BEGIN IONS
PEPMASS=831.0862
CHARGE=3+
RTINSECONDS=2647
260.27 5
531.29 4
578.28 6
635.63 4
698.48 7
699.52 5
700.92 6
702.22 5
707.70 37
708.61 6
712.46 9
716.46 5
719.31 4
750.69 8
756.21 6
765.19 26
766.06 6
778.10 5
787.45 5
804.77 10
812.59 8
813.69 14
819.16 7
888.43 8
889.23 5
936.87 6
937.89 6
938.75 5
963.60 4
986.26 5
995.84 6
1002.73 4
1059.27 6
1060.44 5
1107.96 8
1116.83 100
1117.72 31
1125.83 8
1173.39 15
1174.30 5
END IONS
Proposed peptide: IEDYVVEN(+0.98)DRRNSAIPMLDLK
How sure: 0.55
Close rivals: IEDYVVENDRRN(+0.98)SAIPMLDLK - 0.35
The fragments leave the site open.
Protein's organism: Bacillus subtilis
Assignments for the first candidate: y2 260.27 | y12²⁺ 707.70 | y18³⁺ 712.46 | y6 716.46 | b6 719.31 | y19³⁺ 750.69 | y13²⁺ 765.19 | y14-H2O²⁺ 813.69 | b15²⁺ 888.43 | b8 963.60 | y17²⁺ 986.26 | b17²⁺ 1002.73 | b19²⁺ 1116.83 | b20²⁺ 1173.39

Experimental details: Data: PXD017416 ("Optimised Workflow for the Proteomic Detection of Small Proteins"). Sample source (organism): Bacillus subtilis subsp. subtilis str. 168. Experimental condition: strain: 168 trp+; material: cells (intracellular proteins); extract: Lys-C digest; method: LTQ Orbitrap Elite, CID. Ion dissociation was performed by CID. Fragment masses are of low resolution, good to about 0.5 m/z.